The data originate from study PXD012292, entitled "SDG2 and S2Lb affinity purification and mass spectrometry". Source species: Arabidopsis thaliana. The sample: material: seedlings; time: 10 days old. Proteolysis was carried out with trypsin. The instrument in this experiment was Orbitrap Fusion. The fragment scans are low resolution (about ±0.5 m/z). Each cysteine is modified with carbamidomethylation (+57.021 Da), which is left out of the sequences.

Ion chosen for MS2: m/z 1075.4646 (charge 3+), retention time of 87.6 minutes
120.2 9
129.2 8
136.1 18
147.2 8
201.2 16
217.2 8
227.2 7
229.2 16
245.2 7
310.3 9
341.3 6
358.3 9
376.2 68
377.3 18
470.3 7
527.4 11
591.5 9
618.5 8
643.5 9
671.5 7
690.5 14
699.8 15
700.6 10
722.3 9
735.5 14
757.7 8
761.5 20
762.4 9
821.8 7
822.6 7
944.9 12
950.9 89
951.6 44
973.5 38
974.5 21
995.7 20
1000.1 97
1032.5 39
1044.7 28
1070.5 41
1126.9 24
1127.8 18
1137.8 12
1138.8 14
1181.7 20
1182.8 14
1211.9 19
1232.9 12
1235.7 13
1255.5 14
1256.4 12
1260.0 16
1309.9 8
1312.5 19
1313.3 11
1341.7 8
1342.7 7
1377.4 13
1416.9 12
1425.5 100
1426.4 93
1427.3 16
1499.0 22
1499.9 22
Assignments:
- 147.2: y1
- 310.3: y2
- 470.3: y3
- 527.4: y4
- 690.5: y5
- 761.5: y6
- 973.5: y8
- 1044.7: y9
- 1181.7: y10
- 591.5: y10^2
- 1341.7: y11
- 671.5: y11^2
- 757.7: y13^2
- 821.8: y14^2
- 995.7: y17^2
- 1211.9: y21^2
- 1255.5: y22^2
- 1312.5: y23^2
- 1425.5: y25^2
- 950.9: y25^3
- 1499.0: y26^2
- 229.2: b2
- 376.2: b3
- 1235.7: b11
- 618.5: b11^2
- 735.5: b13^2
- 1126.9: b20^2
- 1232.9: b22^2
- 129.2: y1-H2O
- 358.3: b3-H2O
- 201.2: a2
- 120.2: immonium F
- 136.1: immonium Y
- 377.3: b3 isotope
- 762.4: y6 isotope
- 974.5: y8 isotope
- 1182.8: y10 isotope
- 1342.7: y11 isotope
Peptide call: MPFPENSFDAVYAIEATCHAPDAYGCYK, probability 99%
Modified residues: only the fixed ones
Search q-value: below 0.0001
Neutral mass: 3223.372 Da
Order not fixed by the main ion series: M1-P2, P4-E5, F8-V11, Y12-A13, A16-T17, P21-D22